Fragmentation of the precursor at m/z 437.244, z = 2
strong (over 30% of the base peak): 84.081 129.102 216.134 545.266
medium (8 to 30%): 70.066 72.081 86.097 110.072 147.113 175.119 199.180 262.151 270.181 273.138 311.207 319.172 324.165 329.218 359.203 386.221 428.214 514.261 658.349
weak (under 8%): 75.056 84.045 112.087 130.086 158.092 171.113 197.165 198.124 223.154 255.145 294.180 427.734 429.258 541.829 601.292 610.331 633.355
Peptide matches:
1) SKLPESGR - fairly confident
Molecular formula: C36H64N12O13; Calculated mass: 872.4716 Da; Backbone bonds with an ion: 4 of 7; Protein match: Sodium/potassium-transporting ATPase subunit beta-2 (100120601, A0A7M7G5S3); Location: 143-150; Protein's organism: Nasonia vitripennis; Neutral mass: 872.473 Da
What each peak is:
- imm(P), 70.066
- imm(E-H2O), 84.045
- imm(K-NH3), 84.081
- imm(L/I), 86.097
- imm(R-NH3), 112.087
- y1-NH3+, 158.092
- y1+, 175.119
- b2-H2O+, 198.124
- b2+, 216.134
- y5++, 273.138
- b3-H2O+, 311.207
- y3+, 319.172
- b3+, 329.218
- y5+, 545.266
- y6+, 658.349

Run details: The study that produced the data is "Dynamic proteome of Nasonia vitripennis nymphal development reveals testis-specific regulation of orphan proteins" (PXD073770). The sample comes from Nasonia vitripennis. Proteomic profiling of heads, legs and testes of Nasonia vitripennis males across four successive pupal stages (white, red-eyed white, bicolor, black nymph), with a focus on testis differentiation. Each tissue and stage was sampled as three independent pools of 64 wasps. Proteolytic enzyme: trypsin. The mass spectrometer was Q Exactive HF.